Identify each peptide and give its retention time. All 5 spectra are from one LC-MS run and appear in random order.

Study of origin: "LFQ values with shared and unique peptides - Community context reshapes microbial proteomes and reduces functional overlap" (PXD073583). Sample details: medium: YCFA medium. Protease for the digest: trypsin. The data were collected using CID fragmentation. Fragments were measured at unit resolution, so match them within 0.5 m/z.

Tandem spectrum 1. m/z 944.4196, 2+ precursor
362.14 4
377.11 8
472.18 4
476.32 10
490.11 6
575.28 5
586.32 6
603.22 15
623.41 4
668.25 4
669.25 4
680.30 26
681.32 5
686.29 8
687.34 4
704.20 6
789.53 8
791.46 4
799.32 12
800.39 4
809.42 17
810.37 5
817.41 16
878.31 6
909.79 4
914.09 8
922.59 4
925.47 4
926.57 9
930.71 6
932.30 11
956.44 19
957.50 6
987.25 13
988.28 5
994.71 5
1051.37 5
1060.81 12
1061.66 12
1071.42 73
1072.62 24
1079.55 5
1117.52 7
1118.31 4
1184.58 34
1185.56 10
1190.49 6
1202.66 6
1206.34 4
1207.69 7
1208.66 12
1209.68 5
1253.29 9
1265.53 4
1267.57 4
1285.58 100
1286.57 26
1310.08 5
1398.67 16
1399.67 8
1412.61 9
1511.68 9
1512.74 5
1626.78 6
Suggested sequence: MDDQITLDFEGFVDDK
Chance of being right: 99%
Assigned peaks: 377.11 [y(3)] | 476.32 [y(4)] | 623.41 [y(5)] | 680.30 [y(6)] | 809.42 [y(7)] | 956.44 [y(8)] | 1071.42 [y(9)] | 1184.58 [y(10)] | 1285.58 [y(11)] | 1398.67 [y(12)] | 362.14 [b(3)] | 490.11 [b(4)] | 603.22 [b(5)] | 704.20 [b(6)] | 817.41 [b(7)] | 932.30 [b(8)] | 1079.55 [b(9)] | 1208.66 [b(10)] | 1265.53 [b(11)] | 1412.61 [b(12)] | 1511.68 [b(13)] | 1626.78 [b(14)] | 791.46 [y(7)-H2O] | 1267.57 [y(11)-H2O] | 472.18 [b(4)-H2O] | 586.32 [b(5)-NH3] | 686.29 [b(6)-H2O] | 799.32 [b(7)-H2O] | 1190.49 [b(10)-H2O] | 575.28 [a(5)] | 789.53 [a(7)] | 681.32 [y(6) isotope] | 810.37 [y(7) isotope] | 957.50 [y(8) isotope] | 1072.62 [y(9) isotope] | 1185.56 [y(10) isotope] | 1209.68 [b(10) isotope] | 1286.57 [y(11) isotope] | 1399.67 [y(12) isotope] | 1512.74 [b(13) isotope]
Recorded at 78.5 min

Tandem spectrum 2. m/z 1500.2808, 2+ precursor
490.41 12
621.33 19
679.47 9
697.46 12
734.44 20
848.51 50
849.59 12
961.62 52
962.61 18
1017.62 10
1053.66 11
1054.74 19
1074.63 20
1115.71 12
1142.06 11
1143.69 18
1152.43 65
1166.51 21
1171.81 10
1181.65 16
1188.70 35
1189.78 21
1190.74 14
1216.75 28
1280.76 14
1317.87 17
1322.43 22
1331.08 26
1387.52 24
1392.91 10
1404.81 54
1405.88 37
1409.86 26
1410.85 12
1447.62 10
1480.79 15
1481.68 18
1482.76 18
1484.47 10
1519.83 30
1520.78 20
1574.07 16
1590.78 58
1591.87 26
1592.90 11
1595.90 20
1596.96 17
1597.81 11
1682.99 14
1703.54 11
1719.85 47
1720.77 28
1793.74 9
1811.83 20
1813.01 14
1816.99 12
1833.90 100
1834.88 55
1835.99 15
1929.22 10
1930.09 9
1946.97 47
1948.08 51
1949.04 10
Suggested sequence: LLILDEPTSALNEADSENLLNLMTELK
Chance of being right: 99%
Assigned peaks: 490.41 [y(4)] | 621.33 [y(5)] | 734.44 [y(6)] | 848.51 [y(7)] | 961.62 [y(8)] | 1074.63 [y(9)] | 1188.70 [y(10)] | 1317.87 [y(11)] | 1404.81 [y(12)] | 1519.83 [y(13)] | 1590.78 [y(14)] | 1719.85 [y(15)] | 1833.90 [y(16)] | 1946.97 [y(17)] | 1152.43 [y(21)++] | 1216.75 [y(22)++] | 697.46 [b(6)] | 1053.66 [b(10)] | 1280.76 [b(12)] | 1409.86 [b(13)] | 1480.79 [b(14)] | 1595.90 [b(15)] | 1682.99 [b(16)] | 1811.83 [b(17)] | 679.47 [b(6)-H2O] | 849.59 [y(7) isotope] | 962.61 [y(8) isotope] | 1189.78 [y(10) isotope] | 1405.88 [y(12) isotope] | 1410.85 [b(13) isotope] | 1520.78 [y(13) isotope] | 1591.87 [y(14) isotope] | 1596.96 [b(15) isotope] | 1720.77 [y(15) isotope] | 1813.01 [b(17) isotope] | 1834.88 [y(16) isotope] | 1948.08 [y(17) isotope]
Recorded at 79.4 min

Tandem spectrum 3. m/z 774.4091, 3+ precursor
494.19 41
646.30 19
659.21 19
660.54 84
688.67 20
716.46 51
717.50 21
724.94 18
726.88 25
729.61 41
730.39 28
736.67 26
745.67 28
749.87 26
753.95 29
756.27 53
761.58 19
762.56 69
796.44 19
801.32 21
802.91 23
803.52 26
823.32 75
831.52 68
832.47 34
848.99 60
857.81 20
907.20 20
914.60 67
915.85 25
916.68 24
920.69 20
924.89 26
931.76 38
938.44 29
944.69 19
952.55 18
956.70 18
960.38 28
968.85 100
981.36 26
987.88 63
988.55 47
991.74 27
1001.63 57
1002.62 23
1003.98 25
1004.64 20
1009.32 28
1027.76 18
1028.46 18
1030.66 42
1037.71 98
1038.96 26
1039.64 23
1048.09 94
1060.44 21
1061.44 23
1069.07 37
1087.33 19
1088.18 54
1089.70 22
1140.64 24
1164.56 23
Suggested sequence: ILILDEATSALDNESELFVTK
Chance of being right: 99%
Assigned peaks: 494.19 [y(4)] | 823.32 [y(7)] | 952.55 [y(8)] | 726.88 [y(13)++] | 991.74 [y(18)++] | 1048.09 [y(19)++] | 956.70 [b(9)] | 1027.76 [b(10)] | 1140.64 [b(11)] | 749.87 [b(14)++] | 914.60 [b(17)++] | 987.88 [b(18)++] | 1037.71 [b(19)++] | 1088.18 [b(20)++] | 938.44 [b(9)-H2O] | 848.99 [b(16)-H2O++]
Recorded at 78.9 min

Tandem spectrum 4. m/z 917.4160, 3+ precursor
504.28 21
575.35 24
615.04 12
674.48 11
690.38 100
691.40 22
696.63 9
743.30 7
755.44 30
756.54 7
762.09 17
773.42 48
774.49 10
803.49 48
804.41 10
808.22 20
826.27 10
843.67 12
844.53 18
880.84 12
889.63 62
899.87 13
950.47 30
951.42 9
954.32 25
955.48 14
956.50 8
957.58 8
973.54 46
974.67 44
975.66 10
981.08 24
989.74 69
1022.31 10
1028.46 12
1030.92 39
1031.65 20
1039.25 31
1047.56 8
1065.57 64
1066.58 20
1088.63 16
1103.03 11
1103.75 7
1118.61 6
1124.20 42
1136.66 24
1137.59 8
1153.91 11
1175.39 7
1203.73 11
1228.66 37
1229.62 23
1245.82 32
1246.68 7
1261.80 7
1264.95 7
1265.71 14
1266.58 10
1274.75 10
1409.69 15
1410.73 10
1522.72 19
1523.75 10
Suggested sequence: EVDTTQVAEYESGLYDFLDANEGGK
Chance of being right: 99%
Assigned peaks: 504.28 [y(5)] | 575.35 [y(6)] | 690.38 [y(7)] | 803.49 [y(8)] | 950.47 [y(9)] | 1065.57 [y(10)] | 1228.66 [y(11)] | 615.04 [y(11)++] | 743.30 [y(14)++] | 808.22 [y(15)++] | 889.63 [y(16)++] | 954.32 [y(17)++] | 989.74 [y(18)++] | 1039.25 [y(19)++] | 1103.03 [y(20)++] | 1153.91 [y(21)++] | 1261.80 [y(23)++] | 674.48 [b(6)] | 773.42 [b(7)] | 844.53 [b(8)] | 973.54 [b(9)] | 1136.66 [b(10)] | 1265.71 [b(11)] | 1409.69 [b(13)] | 1522.72 [b(14)] | 762.09 [b(14)++] | 843.67 [b(15)++] | 1030.92 [b(18)++] | 1088.63 [b(19)++] | 1124.20 [b(20)++] | 1245.82 [b(22)++] | 1047.56 [y(10)-H2O] | 755.44 [b(7)-H2O] | 1118.61 [b(10)-H2O] | 691.40 [y(7) isotope] | 756.54 [b(7)-H2O isotope] | 774.49 [b(7) isotope] | 804.41 [y(8) isotope] | 951.42 [y(9) isotope] | 1066.58 [y(10) isotope] | 1137.59 [b(10) isotope] | 1229.62 [y(11) isotope] | 1266.58 [b(11) isotope] | 1410.73 [b(13) isotope] | 1523.75 [b(14) isotope]
Recorded at 78.6 min

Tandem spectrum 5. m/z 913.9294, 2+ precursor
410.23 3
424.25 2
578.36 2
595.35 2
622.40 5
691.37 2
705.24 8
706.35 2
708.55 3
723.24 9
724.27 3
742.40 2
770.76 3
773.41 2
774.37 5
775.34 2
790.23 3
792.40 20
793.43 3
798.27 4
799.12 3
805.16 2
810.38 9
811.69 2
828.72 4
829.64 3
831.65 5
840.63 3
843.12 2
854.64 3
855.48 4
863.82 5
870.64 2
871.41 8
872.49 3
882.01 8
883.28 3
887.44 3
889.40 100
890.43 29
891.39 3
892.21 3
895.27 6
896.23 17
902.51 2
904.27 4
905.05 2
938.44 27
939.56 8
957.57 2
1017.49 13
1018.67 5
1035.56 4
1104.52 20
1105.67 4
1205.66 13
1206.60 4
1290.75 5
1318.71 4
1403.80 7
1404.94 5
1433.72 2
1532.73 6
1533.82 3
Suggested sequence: VMYDLTSKPPGTIEM(+15.99)E
Chance of being right: 99%
Assigned peaks: 424.25 [y(3)] | 889.40 [y(8)] | 1017.49 [y(9)] | 1104.52 [y(10)] | 1205.66 [y(11)] | 1318.71 [y(12)] | 1433.72 [y(13)] | 622.40 [b(5)] | 723.24 [b(6)] | 810.38 [b(7)] | 938.44 [b(8)] | 1035.56 [b(9)] | 1290.75 [b(12)] | 1403.80 [b(13)] | 1532.73 [b(14)] | 774.37 [y(7)-H2O] | 871.41 [y(8)-H2O] | 705.24 [b(6)-H2O] | 792.40 [y(7) or b(7)-H2O] | 724.27 [b(6) isotope] | 872.49 [y(8)-H2O isotope] | 890.43 [y(8) isotope] | 939.56 [b(8) isotope] | 1018.67 [y(9) isotope] | 1105.67 [y(10) isotope] | 1206.60 [y(11) isotope] | 1404.94 [b(13) isotope] | 1533.82 [b(14) isotope]
Recorded at 51.5 min